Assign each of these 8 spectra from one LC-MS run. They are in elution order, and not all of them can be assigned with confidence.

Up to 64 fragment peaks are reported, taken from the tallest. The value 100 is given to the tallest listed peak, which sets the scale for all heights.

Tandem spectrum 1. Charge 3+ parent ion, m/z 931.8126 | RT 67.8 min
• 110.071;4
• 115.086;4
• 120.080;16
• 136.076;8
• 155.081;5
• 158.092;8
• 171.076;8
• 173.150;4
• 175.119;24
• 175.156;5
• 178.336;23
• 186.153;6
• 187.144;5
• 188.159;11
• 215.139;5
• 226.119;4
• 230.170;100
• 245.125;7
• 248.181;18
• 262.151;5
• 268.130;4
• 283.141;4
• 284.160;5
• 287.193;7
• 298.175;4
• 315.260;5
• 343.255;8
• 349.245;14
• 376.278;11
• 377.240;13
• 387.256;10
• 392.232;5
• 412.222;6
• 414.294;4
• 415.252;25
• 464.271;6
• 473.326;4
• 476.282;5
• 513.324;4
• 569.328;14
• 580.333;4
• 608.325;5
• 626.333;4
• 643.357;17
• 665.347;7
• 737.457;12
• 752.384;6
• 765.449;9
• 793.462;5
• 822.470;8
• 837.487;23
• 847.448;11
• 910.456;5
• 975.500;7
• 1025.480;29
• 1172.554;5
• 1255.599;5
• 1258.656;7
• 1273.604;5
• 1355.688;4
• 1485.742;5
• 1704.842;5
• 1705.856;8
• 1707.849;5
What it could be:
1. (tmt)-GQPGPVGPQGYNGPP(ox)GLQGFP(ox)GLQGR (prob. 40%)
Marked peaks:
• 110.071;4 ?
• 115.086;4 ?
• 120.080;16 imm(F)
• 136.076;8 imm(Y)
• 155.081;5 ?
• 158.092;8 y(1)-NH3
• 171.076;8 ?
• 173.150;4 ?
• 175.119;24 y(1)
• 175.156;5 ?
• 178.336;23 ?
• 186.153;6 ?
• 187.144;5 ?
• 188.159;11 ?
• 215.139;5 ?
• 226.119;4 ?
• 230.170;100 cleaved tag
• 245.125;7 ?
• 248.181;18 ?
• 262.151;5 ?
• 268.130;4 internal GPP(ox)
• 283.141;4 internal QPG
• 284.160;5 internal P(ox)GL
• 287.193;7 b(1)
• 298.175;4 ?
• 315.260;5 ?
• 343.255;8 ?
• 349.245;14 ?
• 376.278;11 ?
• 377.240;13 ?
• 387.256;10 a(2)
• 392.232;5 ?
• 412.222;6 internal P(ox)GLQ
• 414.294;4 ?
• 415.252;25 b(2)
• 464.271;6 ?
• 473.326;4 ?
• 476.282;5 ?
• 513.324;4 ?
• 569.328;14 b(4)
• 580.333;4 ?
• 608.325;5 ?
• 626.333;4 y(6)-NH3
• 643.357;17 y(6)
• 665.347;7 ?
• 737.457;12 a(6)
• 752.384;6 ?
• 765.449;9 b(6)
• 793.462;5 ?
• 822.470;8 b(7)
• 837.487;23 ?
• 847.448;11 y(8)
• 910.456;5 ?
• 975.500;7 y(9)
• 1025.480;29 ?
• 1172.554;5 ?
• 1255.599;5 ?
• 1258.656;7 y(12)
• 1273.604;5 ?
• 1355.688;4 ?
• 1485.742;5 ?
• 1704.842;5 ?
• 1705.856;8 b(16)
• 1707.849;5 ?

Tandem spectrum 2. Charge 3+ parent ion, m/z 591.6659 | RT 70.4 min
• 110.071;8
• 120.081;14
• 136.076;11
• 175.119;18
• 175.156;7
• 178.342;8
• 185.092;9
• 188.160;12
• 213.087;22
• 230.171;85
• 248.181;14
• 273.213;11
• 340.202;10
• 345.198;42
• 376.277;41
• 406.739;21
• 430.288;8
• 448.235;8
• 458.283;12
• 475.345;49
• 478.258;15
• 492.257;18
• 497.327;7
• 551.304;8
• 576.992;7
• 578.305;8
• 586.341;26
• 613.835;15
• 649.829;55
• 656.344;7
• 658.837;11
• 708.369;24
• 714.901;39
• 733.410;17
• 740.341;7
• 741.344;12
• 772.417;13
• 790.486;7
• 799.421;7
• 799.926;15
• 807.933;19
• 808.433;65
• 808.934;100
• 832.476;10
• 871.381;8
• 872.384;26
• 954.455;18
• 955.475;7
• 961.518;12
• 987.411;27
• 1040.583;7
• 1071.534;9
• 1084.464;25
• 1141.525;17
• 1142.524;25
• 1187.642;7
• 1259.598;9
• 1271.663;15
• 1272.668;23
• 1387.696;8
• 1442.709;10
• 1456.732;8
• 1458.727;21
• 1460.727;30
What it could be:
1. (tmt)-DLQFVEVTDVK(tmt) with a sodium ion in place of a proton (+21.982 Da); the site is not settled (prob. 90%)
Source protein: Fibronectin (FN1, P02751)
Species: Homo sapiens
Marked peaks:
• 110.071;8 ?
• 120.081;14 imm(F)
• 136.076;11 ?
• 175.119;18 ?
• 175.156;7 ?
• 178.342;8 ?
• 185.092;9 ?
• 188.160;12 ?
• 213.087;22 ?
• 230.171;85 cleaved tag
• 248.181;14 ?
• 273.213;11 ?
• 340.202;10 ?
• 345.198;42 b(1)
• 376.277;41 y(1)
• 406.739;21 ?
• 430.288;8 a(2)
• 448.235;8 ?
• 458.283;12 b(2)
• 475.345;49 y(2)
• 478.258;15 ?
• 492.257;18 ?
• 497.327;7 ?
• 551.304;8 ?
• 576.992;7 ?
• 578.305;8 ?
• 586.341;26 b(3)
• 613.835;15 ?
• 649.829;55 ?
• 656.344;7 ?
• 658.837;11 ?
• 708.369;24 ?
• 714.901;39 y(10)++
• 733.410;17 b(4)
• 740.341;7 ?
• 741.344;12 ?
• 772.417;13 ?
• 790.486;7 y(5)
• 799.421;7 ?
• 799.926;15 ?
• 807.933;19 ?
• 808.433;65 ?
• 808.934;100 ?
• 832.476;10 b(5)
• 871.381;8 ?
• 872.384;26 ?
• 954.455;18 ?
• 955.475;7 ?
• 961.518;12 ?
• 987.411;27 ?
• 1040.583;7 y(7)
• 1071.534;9 ?
• 1084.464;25 ?
• 1141.525;17 ?
• 1142.524;25 ?
• 1187.642;7 y(8)
• 1259.598;9 ?
• 1271.663;15 ?
• 1272.668;23 ?
• 1387.696;8 ?
• 1442.709;10 ?
• 1456.732;8 ?
• 1458.727;21 ?
• 1460.727;30 ?

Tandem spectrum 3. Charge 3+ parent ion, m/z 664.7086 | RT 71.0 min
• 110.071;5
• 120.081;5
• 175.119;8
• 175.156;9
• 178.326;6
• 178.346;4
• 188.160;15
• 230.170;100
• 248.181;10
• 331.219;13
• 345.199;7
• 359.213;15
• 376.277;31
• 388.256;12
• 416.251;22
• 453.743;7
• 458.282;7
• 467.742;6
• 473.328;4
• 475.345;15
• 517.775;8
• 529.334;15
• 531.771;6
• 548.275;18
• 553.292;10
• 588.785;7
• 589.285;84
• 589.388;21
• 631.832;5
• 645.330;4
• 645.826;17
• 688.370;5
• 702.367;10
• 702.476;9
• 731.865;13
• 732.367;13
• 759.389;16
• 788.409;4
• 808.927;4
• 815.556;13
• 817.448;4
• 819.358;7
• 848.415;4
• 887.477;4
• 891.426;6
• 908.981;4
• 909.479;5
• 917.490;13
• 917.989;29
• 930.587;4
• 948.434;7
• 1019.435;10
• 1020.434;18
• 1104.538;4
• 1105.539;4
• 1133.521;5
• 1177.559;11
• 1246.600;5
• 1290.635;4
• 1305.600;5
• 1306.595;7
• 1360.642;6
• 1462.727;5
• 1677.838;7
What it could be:
1. (tmt)-EVK(tmt)EM(ox)EQFVK(tmt) plus a sodium ion in place of a proton (+21.982 Da), site not determined (prob. 35%)
Marked peaks:
• 110.071;5 ?
• 120.081;5 imm(F)
• 175.119;8 ?
• 175.156;9 ?
• 178.326;6 ?
• 178.346;4 ?
• 188.160;15 ?
• 230.170;100 cleaved tag
• 248.181;10 ?
• 331.219;13 a(1)
• 345.199;7 ?
• 359.213;15 b(1)
• 376.277;31 y(1)
• 388.256;12 ?
• 416.251;22 ?
• 453.743;7 ?
• 458.282;7 b(2)
• 467.742;6 ?
• 473.328;4 ?
• 475.345;15 y(2)
• 517.775;8 ?
• 529.334;15 ?
• 531.771;6 ?
• 548.275;18 ?
• 553.292;10 ?
• 588.785;7 ?
• 589.285;84 ?
• 589.388;21 ?
• 631.832;5 ?
• 645.330;4 ?
• 645.826;17 ?
• 688.370;5 ?
• 702.367;10 ?
• 702.476;9 ?
• 731.865;13 ?
• 732.367;13 ?
• 759.389;16 b(8)++
• 788.409;4 ?
• 808.927;4 b(9)++
• 815.556;13 ?
• 817.448;4 y(9)++
• 819.358;7 ?
• 848.415;4 ?
• 887.477;4 ?
• 891.426;6 ?
• 908.981;4 ?
• 909.479;5 ?
• 917.490;13 ?
• 917.989;29 ?
• 930.587;4 ?
• 948.434;7 ?
• 1019.435;10 ?
• 1020.434;18 ?
• 1104.538;4 ?
• 1105.539;4 ?
• 1133.521;5 ?
• 1177.559;11 ?
• 1246.600;5 ?
• 1290.635;4 ?
• 1305.600;5 ?
• 1306.595;7 ?
• 1360.642;6 ?
• 1462.727;5 ?
• 1677.838;7 ?

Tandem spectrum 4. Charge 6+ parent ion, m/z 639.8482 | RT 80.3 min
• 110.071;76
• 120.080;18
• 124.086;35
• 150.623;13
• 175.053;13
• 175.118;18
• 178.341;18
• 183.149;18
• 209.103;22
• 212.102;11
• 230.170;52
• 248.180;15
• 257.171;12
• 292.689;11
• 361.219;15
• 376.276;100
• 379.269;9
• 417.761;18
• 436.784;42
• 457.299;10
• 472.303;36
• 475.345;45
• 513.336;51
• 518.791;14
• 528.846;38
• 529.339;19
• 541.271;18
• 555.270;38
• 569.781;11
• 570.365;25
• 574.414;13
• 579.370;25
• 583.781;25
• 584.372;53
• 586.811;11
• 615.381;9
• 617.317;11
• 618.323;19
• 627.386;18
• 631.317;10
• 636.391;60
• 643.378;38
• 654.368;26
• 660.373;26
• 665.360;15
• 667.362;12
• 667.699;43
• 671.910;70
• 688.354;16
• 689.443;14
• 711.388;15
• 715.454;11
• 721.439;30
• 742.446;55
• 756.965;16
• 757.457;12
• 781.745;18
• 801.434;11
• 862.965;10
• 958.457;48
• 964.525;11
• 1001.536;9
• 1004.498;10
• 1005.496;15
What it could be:
1. (tmt)-K(tmt)VADALTNAVAHVDDMPNALSALSDLHAHK(tmt) and a sodium ion in place of a proton (+21.982 Da), position not fixed by the fragments (prob. 90%)
Source protein: Hemoglobin subunit alpha (HBA1, P69905)
Species: Homo sapiens
Marked peaks:
• 110.071;76 imm(H)
• 120.080;18 ?
• 124.086;35 ?
• 150.623;13 ?
• 175.053;13 ?
• 175.118;18 ?
• 178.341;18 ?
• 183.149;18 ?
• 209.103;22 internal AH
• 212.102;11 internal PN
• 230.170;52 cleaved tag
• 248.180;15 ?
• 257.171;12 y(2)++
• 292.689;11 y(3)++
• 361.219;15 y(4)++
• 376.276;100 y(1)
• 379.269;9 b(3)++
• 417.761;18 y(5)++
• 436.784;42 b(4)++
• 457.299;10 ?
• 472.303;36 b(5)++
• 475.345;45 ?
• 513.336;51 y(2)
• 518.791;14 y(7)++
• 528.846;38 b(6)++
• 529.339;19 ?
• 541.271;18 ?
• 555.270;38 ?
• 569.781;11 ?
• 570.365;25 b(7)-H2O++
• 574.414;13 ?
• 579.370;25 b(7)++
• 583.781;25 ?
• 584.372;53 y(3)
• 586.811;11 ?
• 615.381;9 ?
• 617.317;11 ?
• 618.323;19 ?
• 627.386;18 b(8)-H2O++
• 631.317;10 ?
• 636.391;60 b(8)++
• 643.378;38 ?
• 654.368;26 y(10)++
• 660.373;26 ?
• 665.360;15 ?
• 667.362;12 ?
• 667.699;43 b(15)+++
• 671.910;70 b(9)++
• 688.354;16 ?
• 689.443;14 ?
• 711.388;15 ?
• 715.454;11 ?
• 721.439;30 y(4)
• 742.446;55 ?
• 756.965;16 b(11)++
• 757.457;12 ?
• 781.745;18 b(18)+++
• 801.434;11 ?
• 862.965;10 ?
• 958.457;48 ?
• 964.525;11 ?
• 1001.536;9 ?
• 1004.498;10 ?
• 1005.496;15 ?

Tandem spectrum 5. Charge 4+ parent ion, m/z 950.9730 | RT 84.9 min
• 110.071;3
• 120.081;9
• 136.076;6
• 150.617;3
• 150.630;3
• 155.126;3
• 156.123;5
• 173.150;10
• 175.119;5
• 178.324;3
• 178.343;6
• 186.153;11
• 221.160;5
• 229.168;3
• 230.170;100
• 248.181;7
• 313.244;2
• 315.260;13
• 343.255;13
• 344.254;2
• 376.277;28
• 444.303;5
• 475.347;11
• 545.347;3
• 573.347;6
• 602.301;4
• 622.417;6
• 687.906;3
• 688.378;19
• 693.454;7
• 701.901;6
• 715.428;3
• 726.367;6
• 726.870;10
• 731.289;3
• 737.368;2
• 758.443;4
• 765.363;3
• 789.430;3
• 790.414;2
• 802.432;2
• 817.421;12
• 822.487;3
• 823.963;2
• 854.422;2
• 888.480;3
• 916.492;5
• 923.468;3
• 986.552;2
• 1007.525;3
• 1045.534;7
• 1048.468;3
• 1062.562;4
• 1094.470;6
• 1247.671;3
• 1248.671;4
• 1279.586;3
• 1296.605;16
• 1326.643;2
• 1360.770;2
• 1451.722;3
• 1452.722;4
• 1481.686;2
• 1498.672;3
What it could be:
1. (tmt)-MK(tmt)EEEVEALMAGQEDSNGC(cam)INYEAFVK(tmt) plus a sodium ion in place of a proton (+21.982 Da), site not determined (prob. 40%)
Marked peaks:
• 110.071;3 ?
• 120.081;9 imm(F)
• 136.076;6 imm(Y)
• 150.617;3 ?
• 150.630;3 ?
• 155.126;3 ?
• 156.123;5 ?
• 173.150;10 ?
• 175.119;5 ?
• 178.324;3 ?
• 178.343;6 ?
• 186.153;11 ?
• 221.160;5 ?
• 229.168;3 ?
• 230.170;100 cleaved tag
• 248.181;7 ?
• 313.244;2 ?
• 315.260;13 ?
• 343.255;13 ?
• 344.254;2 ?
• 376.277;28 y(1)
• 444.303;5 ?
• 475.347;11 y(2)
• 545.347;3 ?
• 573.347;6 ?
• 602.301;4 ?
• 622.417;6 y(3)
• 687.906;3 ?
• 688.378;19 ?
• 693.454;7 y(4)
• 701.901;6 ?
• 715.428;3 ?
• 726.367;6 y(10)++
• 726.870;10 y(10)++ M+1
• 731.289;3 ?
• 737.368;2 ?
• 758.443;4 ?
• 765.363;3 ?
• 789.430;3 ?
• 790.414;2 ?
• 802.432;2 ?
• 817.421;12 ?
• 822.487;3 ?
• 823.963;2 ?
• 854.422;2 ?
• 888.480;3 ?
• 916.492;5 ?
• 923.468;3 ?
• 986.552;2 ?
• 1007.525;3 ?
• 1045.534;7 ?
• 1048.468;3 ?
• 1062.562;4 ?
• 1094.470;6 ?
• 1247.671;3 ?
• 1248.671;4 ?
• 1279.586;3 ?
• 1296.605;16 ?
• 1326.643;2 ?
• 1360.770;2 ?
• 1451.722;3 y(10)
• 1452.722;4 y(10) M+1
• 1481.686;2 ?
• 1498.672;3 ?

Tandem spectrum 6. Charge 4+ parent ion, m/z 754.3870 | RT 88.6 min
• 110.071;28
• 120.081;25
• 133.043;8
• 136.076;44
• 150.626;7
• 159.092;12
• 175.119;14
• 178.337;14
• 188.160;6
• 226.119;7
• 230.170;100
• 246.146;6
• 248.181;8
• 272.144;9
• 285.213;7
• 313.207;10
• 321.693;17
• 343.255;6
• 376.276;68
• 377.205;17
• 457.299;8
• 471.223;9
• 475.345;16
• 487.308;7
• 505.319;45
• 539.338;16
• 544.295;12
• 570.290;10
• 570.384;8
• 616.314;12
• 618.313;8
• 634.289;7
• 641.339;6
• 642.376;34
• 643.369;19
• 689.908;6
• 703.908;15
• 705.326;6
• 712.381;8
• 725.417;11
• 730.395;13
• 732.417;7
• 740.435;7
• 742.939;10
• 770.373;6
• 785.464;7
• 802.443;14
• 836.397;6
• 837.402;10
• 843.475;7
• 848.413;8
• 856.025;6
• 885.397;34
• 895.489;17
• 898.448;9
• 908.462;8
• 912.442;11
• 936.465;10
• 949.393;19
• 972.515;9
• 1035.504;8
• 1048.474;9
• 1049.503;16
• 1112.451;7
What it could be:
1. (tmt)-NAEVSLEC(cam)ELSGTPPFEVVWYK(tmt) via the M+2 peak (prob. 85%)
Monoisotopic mass: 3011.5356 Da
Explained intensity: 40%
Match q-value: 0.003
Source protein: Titin (TTN, Q8WZ42)
Species: Homo sapiens
Marked peaks:
• 110.071;28 ?
• 120.081;25 imm(F)
• 133.043;8 imm(C(cam))
• 136.076;44 imm(Y)
• 150.626;7 ?
• 159.092;12 imm(W)
• 175.119;14 ?
• 178.337;14 ?
• 188.160;6 ?
• 226.119;7 ?
• 230.170;100 cleaved tag
• 246.146;6 ?
• 248.181;8 ?
• 272.144;9 ?
• 285.213;7 ?
• 313.207;10 ?
• 321.693;17 ?
• 343.255;6 ?
• 376.276;68 y(1)
• 377.205;17 ?
• 457.299;8 ?
• 471.223;9 internal PPFE
• 475.345;16 ?
• 487.308;7 ?
• 505.319;45 ?
• 539.338;16 y(2)
• 544.295;12 b(3)
• 570.290;10 internal PPFEV
• 570.384;8 ?
• 616.314;12 ?
• 618.313;8 ?
• 634.289;7 ?
• 641.339;6 ?
• 642.376;34 ?
• 643.369;19 b(4)
• 689.908;6 ?
• 703.908;15 ?
• 705.326;6 ?
• 712.381;8 b(5)-H2O
• 725.417;11 y(3)
• 730.395;13 b(5)
• 732.417;7 ?
• 740.435;7 ?
• 742.939;10 ?
• 770.373;6 ?
• 785.464;7 ?
• 802.443;14 ?
• 836.397;6 ?
• 837.402;10 ?
• 843.475;7 b(6)
• 848.413;8 ?
• 856.025;6 ?
• 885.397;34 ?
• 895.489;17 ?
• 898.448;9 ?
• 908.462;8 ?
• 912.442;11 ?
• 936.465;10 ?
• 949.393;19 ?
• 972.515;9 b(7)
• 1035.504;8 ?
• 1048.474;9 ?
• 1049.503;16 ?
• 1112.451;7 ?

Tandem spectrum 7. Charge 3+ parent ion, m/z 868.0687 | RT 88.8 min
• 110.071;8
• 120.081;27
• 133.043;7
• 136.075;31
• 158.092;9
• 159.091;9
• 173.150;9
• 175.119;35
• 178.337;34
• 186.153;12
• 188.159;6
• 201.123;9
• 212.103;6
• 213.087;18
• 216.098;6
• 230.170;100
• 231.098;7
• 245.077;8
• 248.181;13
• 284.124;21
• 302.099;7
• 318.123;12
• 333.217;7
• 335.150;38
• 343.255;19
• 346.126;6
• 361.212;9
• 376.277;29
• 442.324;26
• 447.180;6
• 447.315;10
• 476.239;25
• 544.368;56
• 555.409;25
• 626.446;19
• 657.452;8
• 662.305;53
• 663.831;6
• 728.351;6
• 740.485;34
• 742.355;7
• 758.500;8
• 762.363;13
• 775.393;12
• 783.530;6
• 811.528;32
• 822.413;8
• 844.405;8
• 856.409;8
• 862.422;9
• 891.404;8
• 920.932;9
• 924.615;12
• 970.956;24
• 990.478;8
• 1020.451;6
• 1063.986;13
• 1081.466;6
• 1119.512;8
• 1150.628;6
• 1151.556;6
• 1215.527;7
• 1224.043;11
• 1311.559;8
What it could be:
1. (tmt)-MDADLSQLQTEVEEAVQEC(cam)R + a sodium ion in place of a proton (+21.982 Da) (site open) (prob. 90%)
Source protein: Myosin-7 (MYH7, P12883)
Species: Homo sapiens
Marked peaks:
• 110.071;8 ?
• 120.081;27 ?
• 133.043;7 imm(C(cam))
• 136.075;31 ?
• 158.092;9 y(1)-NH3
• 159.091;9 ?
• 173.150;9 ?
• 175.119;35 y(1)
• 178.337;34 ?
• 186.153;12 ?
• 188.159;6 ?
• 201.123;9 ?
• 212.103;6 ?
• 213.087;18 ?
• 216.098;6 ?
• 230.170;100 cleaved tag
• 231.098;7 ?
• 245.077;8 ?
• 248.181;13 ?
• 284.124;21 ?
• 302.099;7 internal DAD
• 318.123;12 y(2)-NH3
• 333.217;7 a(1)
• 335.150;38 y(2)
• 343.255;19 ?
• 346.126;6 ?
• 361.212;9 b(1)
• 376.277;29 ?
• 442.324;26 ?
• 447.180;6 ?
• 447.315;10 ?
• 476.239;25 b(2)
• 544.368;56 ?
• 555.409;25 ?
• 626.446;19 ?
• 657.452;8 ?
• 662.305;53 b(4)
• 663.831;6 ?
• 728.351;6 ?
• 740.485;34 ?
• 742.355;7 ?
• 758.500;8 ?
• 762.363;13 y(6)
• 775.393;12 b(5)
• 783.530;6 ?
• 811.528;32 ?
• 822.413;8 ?
• 844.405;8 b(6)-H2O
• 856.409;8 ?
• 862.422;9 b(6)
• 891.404;8 y(7)
• 920.932;9 ?
• 924.615;12 ?
• 970.956;24 y(16)++
• 990.478;8 b(7)
• 1020.451;6 y(8)
• 1063.986;13 y(18)++
• 1081.466;6 ?
• 1119.512;8 y(9)
• 1150.628;6 ?
• 1151.556;6 ?
• 1215.527;7 ?
• 1224.043;11 ?
• 1311.559;8 ?

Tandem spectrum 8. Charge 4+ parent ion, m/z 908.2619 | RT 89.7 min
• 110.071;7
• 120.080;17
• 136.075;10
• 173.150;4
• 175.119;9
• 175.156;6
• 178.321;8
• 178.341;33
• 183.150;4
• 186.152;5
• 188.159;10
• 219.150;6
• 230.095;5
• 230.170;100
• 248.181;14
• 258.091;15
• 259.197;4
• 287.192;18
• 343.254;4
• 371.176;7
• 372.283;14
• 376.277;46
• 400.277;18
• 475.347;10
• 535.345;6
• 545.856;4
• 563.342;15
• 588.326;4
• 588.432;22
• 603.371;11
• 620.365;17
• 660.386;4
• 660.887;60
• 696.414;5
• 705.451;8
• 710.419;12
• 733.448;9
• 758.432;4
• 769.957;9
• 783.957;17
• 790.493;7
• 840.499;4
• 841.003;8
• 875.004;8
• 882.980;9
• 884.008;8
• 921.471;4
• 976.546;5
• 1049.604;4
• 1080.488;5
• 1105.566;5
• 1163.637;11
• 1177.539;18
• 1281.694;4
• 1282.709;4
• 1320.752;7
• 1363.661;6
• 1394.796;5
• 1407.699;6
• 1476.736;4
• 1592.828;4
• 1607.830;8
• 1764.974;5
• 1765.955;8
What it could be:
1. (tmt)-GLYGIK(tmt)DDVFLSVPC(cam)ILGQNGISDLVK(tmt), carrying a sodium ion in place of a proton (+21.982 Da) at an undetermined site (prob. 90%)
Source protein: L-lactate dehydrogenase A chain (LDHA, P00338)
Species: Homo sapiens
Marked peaks:
• 110.071;7 ?
• 120.080;17 imm(F)
• 136.075;10 imm(Y)
• 173.150;4 ?
• 175.119;9 ?
• 175.156;6 ?
• 178.321;8 ?
• 178.341;33 ?
• 183.150;4 ?
• 186.152;5 ?
• 188.159;10 ?
• 219.150;6 ?
• 230.095;5 internal PC(cam)-CO
• 230.170;100 cleaved tag
• 248.181;14 ?
• 258.091;15 internal PC(cam)
• 259.197;4 a(1)
• 287.192;18 b(1)
• 343.254;4 ?
• 371.176;7 internal PC(cam)I
• 372.283;14 a(2)
• 376.277;46 y(1)
• 400.277;18 b(2)
• 475.347;10 y(2)
• 535.345;6 a(3)
• 545.856;4 b(6)++
• 563.342;15 b(3)
• 588.326;4 internal K(tmt)DD
• 588.432;22 y(3)
• 603.371;11 b(7)++
• 620.365;17 b(4)
• 660.386;4 ?
• 660.887;60 b(8)++
• 696.414;5 ?
• 705.451;8 a(5)
• 710.419;12 b(9)++
• 733.448;9 b(5)
• 758.432;4 ?
• 769.957;9 ?
• 783.957;17 b(10)++
• 790.493;7 ?
• 840.499;4 b(11)++
• 841.003;8 b(11)++ M+1
• 875.004;8 b(12)-H2O++
• 882.980;9 y(14)++
• 884.008;8 b(12)++
• 921.471;4 ?
• 976.546;5 ?
• 1049.604;4 ?
• 1080.488;5 ?
• 1105.566;5 ?
• 1163.637;11 ?
• 1177.539;18 ?
• 1281.694;4 y(10)
• 1282.709;4 ?
• 1320.752;7 b(8)
• 1363.661;6 ?
• 1394.796;5 y(11)
• 1407.699;6 ?
• 1476.736;4 ?
• 1592.828;4 ?
• 1607.830;8 ?
• 1764.974;5 y(14)
• 1765.955;8 ?

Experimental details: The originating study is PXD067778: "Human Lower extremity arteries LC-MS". The sample comes from Homo sapiens. Lower extremity artery tissue from amputations; proteins digested and TMT6-labelled, pooled, analysed by LC-MS/MS on a TripleTOF 5600 with a 95 min gradient, two repeat injections. Conditions of this sample: material: lower extremity artery. The digest was prepared with trypsin. Instrument = TripleTOF 5600; fragmentation = HCD.